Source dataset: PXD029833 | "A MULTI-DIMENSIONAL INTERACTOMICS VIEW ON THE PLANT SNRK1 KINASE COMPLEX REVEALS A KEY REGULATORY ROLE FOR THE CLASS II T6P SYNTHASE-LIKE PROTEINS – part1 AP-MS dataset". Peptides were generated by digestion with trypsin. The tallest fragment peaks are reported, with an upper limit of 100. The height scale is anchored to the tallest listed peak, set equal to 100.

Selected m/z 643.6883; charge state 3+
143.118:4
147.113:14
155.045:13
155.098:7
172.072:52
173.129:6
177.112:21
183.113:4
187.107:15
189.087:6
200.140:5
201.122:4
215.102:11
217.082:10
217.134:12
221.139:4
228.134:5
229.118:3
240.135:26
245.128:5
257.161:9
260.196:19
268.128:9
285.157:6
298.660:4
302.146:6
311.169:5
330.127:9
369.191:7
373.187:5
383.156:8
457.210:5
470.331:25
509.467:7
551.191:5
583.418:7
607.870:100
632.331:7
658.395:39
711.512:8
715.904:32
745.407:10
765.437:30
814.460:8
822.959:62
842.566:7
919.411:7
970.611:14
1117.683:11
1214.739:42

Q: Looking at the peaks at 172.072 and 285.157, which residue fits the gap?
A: gap=113.085; residue=leucine or isoleucine (L/I); residue mass=113.084

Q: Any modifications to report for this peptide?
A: No reportable modification.

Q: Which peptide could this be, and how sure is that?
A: GNIDVDTPFGAMKLPIIK
Posterior probability: 99%
Also possible: none in contention

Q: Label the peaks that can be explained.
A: 607.870 = y11^2, 822.959 = y15^2, 172.072 = b2, 1214.739 = y11, 658.395 = y12^2, 715.904 = y13^2, 765.437 = y14^2, 470.331 = y4, 260.196 = y2, 187.107 = int DV-CO, 970.611 = y9, 147.113 = y1, 155.045 = b2-NH3, 217.134 = int PF-CO, 215.102 = int DV, 1117.683 = y10, 217.082 = int DT, 330.127 = int DVD, 268.128 = b3-NH3, 257.161 = a3, 711.512 = y6, 383.156 = b4-NH3, 842.566 = y7, 583.418 = y5, 189.087 = int DT-CO, 285.157 = b3, 245.128 = int PF, 228.134 = int NI, 200.140 = int NI-CO, 373.187 = int PFGA, 201.122 = int ID-CO, 229.118 = int ID

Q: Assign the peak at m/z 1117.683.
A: The ion y10 accounts for m/z 1117.683: the last 10 residues (FGAMKLPIIK), charge 1+.

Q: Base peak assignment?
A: Ion: y11^2. m/z: 607.870. Corresponds to the last 11 residues (PFGAMKLPIIK), charge 2+.

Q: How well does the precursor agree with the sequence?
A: Since the calculated m/z is 643.6886, the error works out to -0.5 ppm.

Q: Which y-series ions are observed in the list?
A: y1, y2, y4, y5, y6, y7, y9, y10, y11, y12, y13, y14 and y15.